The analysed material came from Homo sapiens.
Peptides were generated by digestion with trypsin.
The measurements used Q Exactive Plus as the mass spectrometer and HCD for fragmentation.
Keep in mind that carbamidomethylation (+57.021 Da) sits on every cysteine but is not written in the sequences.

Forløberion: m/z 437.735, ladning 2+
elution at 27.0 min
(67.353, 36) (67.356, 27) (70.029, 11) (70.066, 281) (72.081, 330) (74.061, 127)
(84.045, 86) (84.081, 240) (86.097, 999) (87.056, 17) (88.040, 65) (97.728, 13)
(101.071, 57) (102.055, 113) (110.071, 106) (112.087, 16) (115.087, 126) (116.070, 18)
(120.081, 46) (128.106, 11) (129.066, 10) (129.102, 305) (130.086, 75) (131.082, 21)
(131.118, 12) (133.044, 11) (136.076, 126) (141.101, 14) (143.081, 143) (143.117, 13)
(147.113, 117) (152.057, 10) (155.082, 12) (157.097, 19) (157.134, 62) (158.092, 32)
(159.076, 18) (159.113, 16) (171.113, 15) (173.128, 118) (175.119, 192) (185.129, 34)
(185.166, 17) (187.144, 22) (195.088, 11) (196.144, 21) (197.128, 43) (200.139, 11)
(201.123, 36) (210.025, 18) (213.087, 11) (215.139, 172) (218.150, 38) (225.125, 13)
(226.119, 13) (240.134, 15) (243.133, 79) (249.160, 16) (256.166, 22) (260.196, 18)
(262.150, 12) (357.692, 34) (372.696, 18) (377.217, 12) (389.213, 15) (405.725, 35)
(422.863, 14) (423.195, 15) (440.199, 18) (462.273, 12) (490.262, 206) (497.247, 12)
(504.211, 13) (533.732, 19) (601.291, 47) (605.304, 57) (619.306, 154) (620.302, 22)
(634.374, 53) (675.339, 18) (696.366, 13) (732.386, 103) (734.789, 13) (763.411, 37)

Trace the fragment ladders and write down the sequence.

Taking the precursor at m/z 437.735 with its charge of 2+, we get a neutral mass of 873.455 Da.

y series, read from the C-terminus, beginning at water plus a proton (19.018):
y1 175.119: +156.101 = R
y3 389.213: +214.094 = maybe D + V; order not shown
y4 490.262: +101.049 = T
y5 619.306: +129.044 = E
y6 732.386: +113.080 = L/I
From the last y ion to the intact peptide (MH+): 142.08 = a gap consistent with A + A

From a start of one proton (1.007), the b ions read from the N-terminal end:
b2 143.081: +142.074 = a gap consistent with A + A
b3 256.166: +113.085 = L/I

Partial sequence: [142.074 Da]LET[214.094 Da]R. L = Leu or Ile.

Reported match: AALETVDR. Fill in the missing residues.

AA accounts for the 142.074 gap (calc. 142.074).
VD accounts for the 214.094 gap (calc. 214.095).
Its calculated mass is 873.456 Da, and the precursor gives 873.455.

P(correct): 98%
Fragment assignments: y1 = 175.119, y3 = 389.213, y4 = 490.262, y5 = 619.306, y6 = 732.386, b2 = 143.081, b3 = 256.166, y1-NH3 = 158.092, y5-H2O = 601.291, y6-H2O(2+) = 357.692, a2 = 115.087, int. AL-CO = 157.134, int. TV-CO = 173.128, int. AL = 185.129, int. TV = 201.123, int. LE-CO = 215.139, int. LE-H2O = 225.125, int. LE = 243.133, imm. V = 72.081, imm. T = 74.061, imm. E-H2O = 84.045, imm. L/I = 86.097, imm. D = 88.040, imm. E = 102.055, imm. R-NH3 = 112.087